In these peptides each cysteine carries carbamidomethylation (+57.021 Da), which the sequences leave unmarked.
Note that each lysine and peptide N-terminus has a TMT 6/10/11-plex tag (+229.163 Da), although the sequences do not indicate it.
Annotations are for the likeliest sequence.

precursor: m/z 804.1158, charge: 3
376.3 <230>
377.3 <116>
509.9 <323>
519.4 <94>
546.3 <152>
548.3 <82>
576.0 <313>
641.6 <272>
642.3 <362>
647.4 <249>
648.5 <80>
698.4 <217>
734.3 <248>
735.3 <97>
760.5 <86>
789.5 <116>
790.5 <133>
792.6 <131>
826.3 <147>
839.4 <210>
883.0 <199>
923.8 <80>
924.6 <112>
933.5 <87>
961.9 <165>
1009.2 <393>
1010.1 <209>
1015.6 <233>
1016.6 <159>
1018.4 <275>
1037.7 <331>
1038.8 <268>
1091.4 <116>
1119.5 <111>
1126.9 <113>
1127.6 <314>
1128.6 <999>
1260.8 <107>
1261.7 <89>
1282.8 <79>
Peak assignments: y1 (376.3); y3 (546.3); y4 (647.4); y5 (760.5); y8 (1015.6); y9 (1128.6); y13^2+ (789.5); y14^2+ (839.4); b4 (548.3); b6 (734.3); b9^2+ (509.9); b11 (1282.8); b11^2+ (641.6); b12^2+ (698.4); b14^2+ (790.5); b15^2+ (826.3); b17^2+ (933.5); b18^2+ (961.9); b17-H2O^2+ (923.8); b19-H2O^2+ (1009.2); b9 or b19^2+ (1018.4); y4 M+1 (648.5); b6 M+1 (735.3); y8 M+1 (1016.6)
Shortlist:
1) GGGFGEVNALEIPSAITGIK + a sodium ion in place of a proton (+21.982 Da) (site open) (90%)
Protein: Trehalase (PAPYR_6111, A0ABQ8UFV5)
Location: 645-664
Neutral mass: 2409.326 Da

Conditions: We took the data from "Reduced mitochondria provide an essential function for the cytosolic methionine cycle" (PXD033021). Species sampled: Paratrimastix pyriformis. The sample was digested using trypsin. Fragment spectra were generated by CID and measured on Orbitrap Fusion. The fragment scans are low resolution (about ±0.5 m/z).